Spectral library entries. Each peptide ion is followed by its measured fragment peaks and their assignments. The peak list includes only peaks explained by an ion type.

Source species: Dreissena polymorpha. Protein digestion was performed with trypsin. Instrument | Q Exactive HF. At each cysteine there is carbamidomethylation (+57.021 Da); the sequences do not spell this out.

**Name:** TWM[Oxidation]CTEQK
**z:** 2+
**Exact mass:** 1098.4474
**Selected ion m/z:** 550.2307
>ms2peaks
mz[84.045] = 19 = imm E-H2O
mz[84.081] = 86 = imm K-NH3
mz[101.071] = 18 = imm Q
mz[102.055] = 21 = imm E
mz[129.102] = 100 = y_1-H2O
mz[130.086] = 27 = y_1-NH3
mz[147.113] = 27 = y_1
mz[159.092] = 26 = imm W
mz[257.158] = 7 = y_2-H2O
mz[258.145] = 10 = y_2-NH3
mz[260.139] = 47 = a_2
mz[275.172] = 7 = y_2
mz[288.133] = 8 = b_2
mz[665.291] = 9 = y_5
mz[748.326] = 33 = y_6-CH4SO
mz[812.330] = 11 = y_6
P(correct): 99%

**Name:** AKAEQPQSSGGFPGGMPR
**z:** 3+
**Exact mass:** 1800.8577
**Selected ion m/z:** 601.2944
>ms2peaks
mz[127.087] = 6 = b_3-H2O(2+)
mz[155.081] = 5 = int. PG
mz[175.119] = 23 = y_1
mz[183.113] = 6 = b_2-NH3
mz[200.139] = 17 = b_2
mz[212.103] = 7 = int. PGG
mz[226.118] = 17 = int. QP
mz[255.145] = 17 = y_2-NH3
mz[272.173] = 10 = y_2
mz[307.657] = 56 = y_6(2+)
mz[313.149] = 5 = int. PQS
mz[329.145] = 5 = int. AEQ
mz[460.234] = 12 = y_4
mz[511.251] = 3 = b_5-NH3
mz[517.255] = 55 = y_5
mz[528.277] = 8 = b_5
mz[614.308] = 100 = y_6
mz[875.415] = 13 = y_9
mz[962.460] = 7 = y_10
mz[1041.491] = 9 = b_11
mz[1049.484] = 9 = y_11
P(correct): 99%

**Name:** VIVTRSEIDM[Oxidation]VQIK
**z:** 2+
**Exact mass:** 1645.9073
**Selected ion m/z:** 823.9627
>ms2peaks
mz[129.102] = 65 = y_1-H2O
mz[130.086] = 25 = y_1-NH3
mz[147.113] = 43 = y_1
mz[185.165] = 28 = a_2
mz[213.160] = 28 = b_2
mz[242.187] = 5 = y_2-H2O
mz[260.196] = 28 = y_2
mz[370.244] = 17 = y_3-H2O
mz[371.228] = 18 = y_3-NH3
mz[388.256] = 18 = y_3
mz[507.288] = 5 = b_9(2+)
mz[569.381] = 5 = b_5
mz[570.363] = 11 = y_5-CH4SO
mz[580.804] = 10 = b_10(2+)
mz[634.360] = 5 = y_5
mz[785.442] = 16 = b_7
mz[791.963] = 100 = precursor-CH4SO(2+)
mz[898.532] = 11 = b_8
mz[1013.564] = 56 = b_9
mz[1096.598] = 16 = b_10-CH4SO
mz[1160.599] = 27 = b_10
mz[1195.672] = 28 = b_11-CH4SO
mz[1387.729] = 16 = b_12
mz[1436.805] = 6 = b_13-CH4SO
P(correct): 99%

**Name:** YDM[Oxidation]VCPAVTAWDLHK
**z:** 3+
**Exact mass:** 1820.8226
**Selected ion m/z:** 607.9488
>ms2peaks
mz[129.102] = 100 = y_1-H2O
mz[130.087] = 17 = y_1-NH3
mz[133.043] = 10 = imm C(cam)
mz[136.076] = 44 = imm Y
mz[147.113] = 26 = y_1
mz[159.092] = 21 = imm W
mz[266.161] = 14 = y_2-H2O
mz[284.171] = 25 = y_2
mz[329.126] = 13 = int. CPA
mz[426.134] = 15 = b_3
mz[685.229] = 24 = b_5
mz[698.365] = 21 = y_5
mz[769.396] = 16 = y_6
mz[870.451] = 35 = y_7
mz[969.513] = 12 = y_8
mz[1137.612] = 14 = y_10
P(correct): 99%